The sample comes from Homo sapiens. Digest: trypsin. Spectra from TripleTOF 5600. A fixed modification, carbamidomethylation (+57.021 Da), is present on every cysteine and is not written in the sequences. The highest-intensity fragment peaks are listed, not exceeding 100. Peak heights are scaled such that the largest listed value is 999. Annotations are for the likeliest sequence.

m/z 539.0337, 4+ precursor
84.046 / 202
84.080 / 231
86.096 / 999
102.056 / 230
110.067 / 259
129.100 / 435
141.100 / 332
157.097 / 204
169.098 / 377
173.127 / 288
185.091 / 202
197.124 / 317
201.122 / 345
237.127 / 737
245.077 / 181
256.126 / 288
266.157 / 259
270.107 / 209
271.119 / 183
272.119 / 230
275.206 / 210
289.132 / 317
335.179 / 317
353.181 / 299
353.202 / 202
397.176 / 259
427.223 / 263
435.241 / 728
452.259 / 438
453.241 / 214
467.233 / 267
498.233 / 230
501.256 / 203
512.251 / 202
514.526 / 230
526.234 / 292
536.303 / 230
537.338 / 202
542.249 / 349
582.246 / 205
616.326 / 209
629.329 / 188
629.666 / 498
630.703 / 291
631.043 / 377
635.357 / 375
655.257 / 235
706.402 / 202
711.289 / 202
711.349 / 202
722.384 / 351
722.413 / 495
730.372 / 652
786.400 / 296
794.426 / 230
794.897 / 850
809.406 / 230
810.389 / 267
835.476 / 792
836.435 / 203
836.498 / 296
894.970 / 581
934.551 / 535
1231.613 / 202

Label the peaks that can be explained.
84.05 (E-H2O immonium); 84.08 (K-NH3 immonium); 86.10 (L/I immonium); 102.06 (E immonium); 275.21 (y2+); 353.18 (y6-NH3++); 427.22 (PSIE internal); 435.24 (y3+); 452.26 (b5+); 536.30 (y9++); 542.25 (PSIED internal); 616.33 (y10++); 629.33 (y16+++); 635.36 (y5+); 722.38 (y6+); 730.37 (y12++); 794.90 (y13++); 809.41 (b8+); 835.48 (y7+); 894.97 (y15++); 934.55 (y8+); 1231.61 (y10+)

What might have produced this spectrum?
1. VPAPSIEDICHVLSTVCKK	99%

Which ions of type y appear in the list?
y2, y3, y5, y6, y7, y8, y9, y10, y12, y13, y15 and y16.

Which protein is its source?
Replication factor C subunit 3 (RFC3, P40938), residues 184 to 202.

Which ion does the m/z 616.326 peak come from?
The peak at m/z 616.326 is assigned to y10++, which represents the last 10 residues (CHVLSTVCKK), charge 2+.